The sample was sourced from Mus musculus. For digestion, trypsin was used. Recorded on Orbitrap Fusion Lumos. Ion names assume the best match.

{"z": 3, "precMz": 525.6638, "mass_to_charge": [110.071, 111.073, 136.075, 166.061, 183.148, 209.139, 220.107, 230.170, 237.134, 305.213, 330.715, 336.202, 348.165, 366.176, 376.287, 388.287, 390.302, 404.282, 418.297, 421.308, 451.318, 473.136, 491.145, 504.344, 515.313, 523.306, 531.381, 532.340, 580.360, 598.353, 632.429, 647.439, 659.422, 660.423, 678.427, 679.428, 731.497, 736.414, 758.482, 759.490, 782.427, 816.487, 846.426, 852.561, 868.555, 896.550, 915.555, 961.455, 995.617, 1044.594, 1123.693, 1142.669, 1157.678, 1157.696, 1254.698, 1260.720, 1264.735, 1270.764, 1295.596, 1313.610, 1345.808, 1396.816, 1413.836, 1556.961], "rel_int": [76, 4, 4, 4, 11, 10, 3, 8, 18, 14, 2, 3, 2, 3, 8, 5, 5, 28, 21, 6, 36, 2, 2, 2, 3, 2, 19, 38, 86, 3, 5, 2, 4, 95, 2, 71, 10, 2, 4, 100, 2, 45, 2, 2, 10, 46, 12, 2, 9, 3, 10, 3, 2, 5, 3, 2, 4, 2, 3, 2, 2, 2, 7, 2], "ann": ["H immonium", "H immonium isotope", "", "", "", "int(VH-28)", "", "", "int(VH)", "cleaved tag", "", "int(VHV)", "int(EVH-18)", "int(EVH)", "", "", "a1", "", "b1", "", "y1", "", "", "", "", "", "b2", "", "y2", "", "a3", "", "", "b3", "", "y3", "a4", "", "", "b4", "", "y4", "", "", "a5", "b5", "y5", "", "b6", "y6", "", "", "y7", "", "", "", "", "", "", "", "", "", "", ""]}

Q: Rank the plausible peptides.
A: [TMTpro]-IIEVHVEK[TMTpro]
How sure: 99%
Runners-up: none

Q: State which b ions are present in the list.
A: b1, b2, b3, b4, b5 and b6.

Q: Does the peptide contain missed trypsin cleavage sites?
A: The peptide contains none.